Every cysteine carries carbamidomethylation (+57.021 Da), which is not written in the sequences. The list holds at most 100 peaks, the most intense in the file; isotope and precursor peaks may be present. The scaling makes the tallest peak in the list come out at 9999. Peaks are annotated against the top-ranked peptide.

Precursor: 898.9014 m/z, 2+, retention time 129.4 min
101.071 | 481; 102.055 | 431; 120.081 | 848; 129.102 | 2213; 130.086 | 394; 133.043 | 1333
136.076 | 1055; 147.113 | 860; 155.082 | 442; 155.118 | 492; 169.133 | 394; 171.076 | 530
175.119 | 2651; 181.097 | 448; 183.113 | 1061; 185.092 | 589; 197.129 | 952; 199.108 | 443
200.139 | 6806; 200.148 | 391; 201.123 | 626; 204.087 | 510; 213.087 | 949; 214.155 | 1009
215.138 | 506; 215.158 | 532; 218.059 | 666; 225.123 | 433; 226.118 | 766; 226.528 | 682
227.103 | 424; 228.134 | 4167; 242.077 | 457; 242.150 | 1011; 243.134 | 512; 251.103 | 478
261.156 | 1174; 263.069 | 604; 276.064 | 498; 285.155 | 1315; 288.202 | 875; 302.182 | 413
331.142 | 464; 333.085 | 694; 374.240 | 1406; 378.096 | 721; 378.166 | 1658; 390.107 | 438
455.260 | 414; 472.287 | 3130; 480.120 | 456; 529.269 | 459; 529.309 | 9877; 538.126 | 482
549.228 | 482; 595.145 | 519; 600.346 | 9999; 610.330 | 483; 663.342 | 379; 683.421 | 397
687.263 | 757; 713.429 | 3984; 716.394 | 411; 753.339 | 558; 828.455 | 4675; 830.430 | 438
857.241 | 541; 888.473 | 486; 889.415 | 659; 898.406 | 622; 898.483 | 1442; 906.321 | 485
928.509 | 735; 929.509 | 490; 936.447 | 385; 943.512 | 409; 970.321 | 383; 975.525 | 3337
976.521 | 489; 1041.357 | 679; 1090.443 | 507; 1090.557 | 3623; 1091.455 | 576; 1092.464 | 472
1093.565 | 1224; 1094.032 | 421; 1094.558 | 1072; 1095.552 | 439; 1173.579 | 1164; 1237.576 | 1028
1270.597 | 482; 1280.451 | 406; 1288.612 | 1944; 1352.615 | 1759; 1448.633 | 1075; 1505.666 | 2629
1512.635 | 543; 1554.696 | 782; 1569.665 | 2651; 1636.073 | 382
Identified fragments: 120.08 imm F | 133.04 imm C(cam) | 155.08 internal-GP | 175.12 y1 | 183.11 internal-SI-H2O | 185.09 internal-PS | 200.14 a2 | 201.12 internal-SI | 218.06 internal-GC | 226.12 internal-AGP | 228.13 b2 | 242.15 internal-IAG | 263.07 internal-DM(ox) | 276.06 internal-CD | 285.16 b3 | 288.20 y2 | 331.14 internal-LGC | 333.09 internal-GCD | 378.10 internal-DM(ox)D | 455.26 y4-NH3 | 472.29 y4 | 480.12 internal-GCDM(ox) | 529.31 y5 | 538.13 internal-CDM(ox)D | 600.35 y6 | 713.43 y7 | 828.46 y8 | 975.53 y9 | 976.52 y9 isotope | 1090.56 y10 | 1237.58 y11 | 1288.61 y12-CH4SO | 1352.62 y12 | 1505.67 y14-CH4SO | 1512.64 y13 | 1569.67 y14
Best hit: NLGCDM(ox)DFDIAGPSIR
ID confidence: confident
Could also be: none
PTMs: oxidation on M6 | Chemical formula: C74H117N21O27S2 | Monoisotopic mass: 1795.7869 Da | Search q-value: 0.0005 | Source protein: Non-selective voltage-gated ion channel VDAC1 (VDAC1, P21796) | Organism: Homo sapiens | Precursor neutral mass: 1795.788 Da

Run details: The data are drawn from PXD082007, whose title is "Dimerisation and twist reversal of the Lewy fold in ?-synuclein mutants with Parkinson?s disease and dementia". Taxon: Homo sapiens. The sample: material: brain; extract: sarkosyl-insoluble fraction; clinical group: Parkinson's disease; method: label-free LC-MS/MS, Q Exactive Plus. Protease: trypsin. These are HCD spectra.